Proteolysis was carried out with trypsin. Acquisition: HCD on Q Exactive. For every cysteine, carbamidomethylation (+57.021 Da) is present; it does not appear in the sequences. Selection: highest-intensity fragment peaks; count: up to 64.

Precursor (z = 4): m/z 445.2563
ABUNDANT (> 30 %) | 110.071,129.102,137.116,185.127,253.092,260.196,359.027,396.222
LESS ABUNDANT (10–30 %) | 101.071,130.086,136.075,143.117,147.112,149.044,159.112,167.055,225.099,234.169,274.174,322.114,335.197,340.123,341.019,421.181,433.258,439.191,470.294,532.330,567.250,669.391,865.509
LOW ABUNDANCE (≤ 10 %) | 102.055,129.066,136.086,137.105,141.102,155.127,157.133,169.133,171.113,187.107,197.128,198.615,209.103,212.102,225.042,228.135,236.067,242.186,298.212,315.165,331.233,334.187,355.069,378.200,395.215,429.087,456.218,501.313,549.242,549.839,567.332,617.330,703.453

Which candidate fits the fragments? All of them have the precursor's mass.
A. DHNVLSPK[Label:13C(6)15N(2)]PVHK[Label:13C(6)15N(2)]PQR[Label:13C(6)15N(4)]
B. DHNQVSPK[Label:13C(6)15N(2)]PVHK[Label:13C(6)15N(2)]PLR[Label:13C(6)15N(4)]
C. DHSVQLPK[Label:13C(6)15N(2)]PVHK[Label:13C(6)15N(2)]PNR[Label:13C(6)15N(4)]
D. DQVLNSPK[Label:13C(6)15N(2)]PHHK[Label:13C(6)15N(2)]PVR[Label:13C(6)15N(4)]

Option: C; peptide: DHSVQLPK[Label:13C(6)15N(2)]PVHK[Label:13C(6)15N(2)]PNR[Label:13C(6)15N(4)].

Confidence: almost certain, 99%
Explained peaks:
101.071,immonium Q
110.071,immonium H
185.127,y1
198.615,y3 2+
225.099,a2
253.092,b2
315.165,int(SVQ)
322.114,b3-H2O
334.187,int(PVH)
335.197,y5 2+
340.123,b3
396.222,y3
421.181,b4-H2O
433.258,y7 2+
439.191,b4
470.294,int(K[Label:13C(6)15N(2)]PVH)
501.313,y8 2+
532.330,y4
549.242,b5-H2O
549.839,y9 2+
567.250,b5
669.391,y5
703.453,int(PK[Label:13C(6)15N(2)]PVHK[Label:13C(6)15N(2)])
865.509,y7